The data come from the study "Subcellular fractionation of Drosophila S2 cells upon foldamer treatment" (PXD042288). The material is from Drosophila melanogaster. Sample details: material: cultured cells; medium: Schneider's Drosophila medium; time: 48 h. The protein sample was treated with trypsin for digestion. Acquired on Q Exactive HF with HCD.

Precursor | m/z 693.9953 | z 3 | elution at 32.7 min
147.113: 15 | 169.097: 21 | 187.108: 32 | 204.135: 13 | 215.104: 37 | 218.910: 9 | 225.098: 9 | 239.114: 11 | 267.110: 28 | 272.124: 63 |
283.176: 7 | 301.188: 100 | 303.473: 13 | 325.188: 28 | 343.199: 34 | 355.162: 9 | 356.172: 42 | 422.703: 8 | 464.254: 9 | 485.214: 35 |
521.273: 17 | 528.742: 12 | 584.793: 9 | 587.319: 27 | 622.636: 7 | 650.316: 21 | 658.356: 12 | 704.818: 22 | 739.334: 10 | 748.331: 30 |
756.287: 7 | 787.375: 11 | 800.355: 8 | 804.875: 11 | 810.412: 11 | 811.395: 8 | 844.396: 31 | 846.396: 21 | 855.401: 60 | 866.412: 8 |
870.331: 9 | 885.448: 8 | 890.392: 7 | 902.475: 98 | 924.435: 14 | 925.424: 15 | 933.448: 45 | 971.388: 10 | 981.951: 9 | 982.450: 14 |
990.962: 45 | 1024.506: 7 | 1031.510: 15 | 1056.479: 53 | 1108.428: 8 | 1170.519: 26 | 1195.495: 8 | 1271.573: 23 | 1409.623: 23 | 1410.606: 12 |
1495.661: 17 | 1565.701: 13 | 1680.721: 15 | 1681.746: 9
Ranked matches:
1. VDGVTLSHTNPDGHEGYPGK 99%
Modified residues: none
Precursor mass error: -0.8 ppm
Bonds covered: 18 of 19
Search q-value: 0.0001
Assignments: y3 (301.188), b3 (272.124), y16 2+ (855.401), y10 (1056.479), y19 2+ (990.962), y18 2+ (933.448), b2 (215.104), a2 (187.108), y8 (844.396), y14 2+ (748.331), int(HE) (267.110), y11 (1170.519), y12 (1271.573), y13 2+ (704.818), y6 (650.316), y16-H2O 2+ (846.396), y14 (1495.661), y5 (521.273), y1 (147.113), y19-NH3 2+ (982.450), y18-H2O 2+ (924.435), y2 (204.135), y10 2+ (528.742), y7 (787.375), int(HT) (239.114), y15 2+ (804.875), y14-H2O 2+ (739.334), y19-H2O 2+ (981.951), int(SH) (225.098), y4 (464.254), y8 2+ (422.703), b16-NH3 2+ (800.355), b10 (1024.506), y18 3+ (622.636), y3-H2O (283.176)